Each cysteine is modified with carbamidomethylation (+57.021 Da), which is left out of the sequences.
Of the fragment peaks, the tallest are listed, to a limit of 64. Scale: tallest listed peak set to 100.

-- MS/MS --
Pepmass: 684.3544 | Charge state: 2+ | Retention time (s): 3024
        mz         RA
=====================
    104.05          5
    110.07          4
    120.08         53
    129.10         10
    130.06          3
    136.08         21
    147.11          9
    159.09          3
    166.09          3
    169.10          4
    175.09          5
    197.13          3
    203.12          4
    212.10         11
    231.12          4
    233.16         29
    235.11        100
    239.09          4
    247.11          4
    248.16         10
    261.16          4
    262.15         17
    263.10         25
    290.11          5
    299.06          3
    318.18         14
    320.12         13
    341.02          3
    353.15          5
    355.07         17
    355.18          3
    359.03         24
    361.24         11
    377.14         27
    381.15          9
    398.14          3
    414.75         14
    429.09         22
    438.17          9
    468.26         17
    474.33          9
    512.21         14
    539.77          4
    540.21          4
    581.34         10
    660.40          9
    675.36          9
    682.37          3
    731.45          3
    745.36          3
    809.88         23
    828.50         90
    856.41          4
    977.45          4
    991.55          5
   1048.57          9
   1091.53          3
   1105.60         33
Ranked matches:
1. DFGGYPAWLLTK (0.99)
PTMs: none; Error: +1.5 ppm; Share of listed intensity explained: 65%; Backbone bonds with an ion: 10 of 11; Protein: Beta-galactosidase (NEZAVI_LOCUS11427, A0A9P0HJ39); Residues: 130-141; Taxon: Nezara viridula; Precursor neutral mass: 1366.694 Da; Order not shown by the fragments: D1-F2
Fragment matches: imm(F) = 120.08 | y1-H2O = 129.10 | imm(Y) = 136.08 | y1 = 147.11 | imm(W) = 159.09 | int(PA) = 169.10 | a2 = 235.11 | y2 = 248.16 | b2 = 263.10 | b3 = 320.12 | int(PAW) = 355.18 | y3 = 361.24 | b4 = 377.14 | y7(2+) = 414.75 | int(PAWL) = 468.26 | y4 = 474.33 | a5 = 512.21 | b5 = 540.21 | int(PAWLL) = 581.34 | y5 = 660.40 | y6 = 731.45 | y7 = 828.50 | y8 = 991.55 | y9 = 1048.57 | y10 = 1105.60

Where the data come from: The biological material was derived from Nezara viridula. Salivary glands from four mature females dissected, crushed and sonicated in extraction buffer; reduced, alkylated, cleaned up with a 2D Clean-Up Kit, digested in solution with trypsin; LC-MS/MS on Q Exactive Plus, positive ion mode. The sample: material: salivary glands; sex and stage: mature female; extract: soluble protein extract, trypsin digest. Proteins were subjected to digestion with trypsin. The data come from Q Exactive Plus.